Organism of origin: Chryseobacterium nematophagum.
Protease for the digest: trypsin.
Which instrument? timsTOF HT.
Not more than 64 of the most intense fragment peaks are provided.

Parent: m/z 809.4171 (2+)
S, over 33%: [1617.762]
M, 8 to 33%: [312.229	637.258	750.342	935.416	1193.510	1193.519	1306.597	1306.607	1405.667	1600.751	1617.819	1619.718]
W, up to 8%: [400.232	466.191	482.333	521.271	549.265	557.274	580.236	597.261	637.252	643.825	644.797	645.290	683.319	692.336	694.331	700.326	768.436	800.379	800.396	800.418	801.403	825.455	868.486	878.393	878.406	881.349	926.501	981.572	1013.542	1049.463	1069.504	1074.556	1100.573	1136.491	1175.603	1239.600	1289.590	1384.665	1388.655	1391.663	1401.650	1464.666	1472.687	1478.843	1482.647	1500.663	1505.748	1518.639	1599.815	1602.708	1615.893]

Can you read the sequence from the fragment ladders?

The precursor at m/z 809.4171, charge 2+, has a neutral mass of 1616.820 Da.

Reading the y ions from the C-terminus, with water plus a proton (19.018) as the start:
y(n) 466.191: +447.173 = an unresolved gap
y(n) 580.236: +114.045 = N
y(n) 637.252: +57.016 = G
y(n) 750.342: +113.090 = L/I
y(n) 878.393: +128.051 = Q
y(n) 935.416: +57.023 = G
y(n) 1049.463: +114.047 = N
y(n) 1136.491: +87.028 = S
y(n) 1193.519: +57.028 = G
y(n) 1306.597: +113.078 = L/I
y(n) 1405.667: +99.070 = V
The last y ion falls 212.16 short of MH+, which corresponds to a gap, perhaps L/I + V

b series | from N-terminus | start H+ (1.007):
b(n) 312.229: +311.222 = an unresolved gap
b(n) 482.333: +170.104 = a gap, perhaps A + V, or G + L/I
b(n) 868.486: +386.153 = an unresolved gap
b(n) 981.572: +113.086 = L/I

Sequence with mass gaps: (212.16 Da)VLGSNGQLGN(447.173 Da). Mass does not tell L from I, so L stands for either.

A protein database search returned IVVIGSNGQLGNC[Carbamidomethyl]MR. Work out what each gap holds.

IV weighs 212.152, for the gap of 212.16.
C[Carbamidomethyl]MR weighs 447.172, for the gap of 447.173.
Its calculated mass is 1616.813 Da, and the precursor gives 1616.820.

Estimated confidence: confident
Annotation: 1405.667 y13 | 1193.519 y11 | 1617.819 p | 312.229 b3 | 750.342 y6 | 1306.597 y12 | 935.416 y8 | 1136.491 y10 | 637.252 y5 | 1049.463 y9 | 1388.655 y13-NH3 | 694.331 y13-H2O^2 | 597.261 y11^2 | 482.333 b5 | 800.418 p-H2O^2 | 466.191 y3 | 981.572 b10 | 644.797 y12-H2O^2 | 878.393 y7 | 580.236 y4 | 645.290 y12-NH3^2 | 1289.590 y12-NH3 | 868.486 b9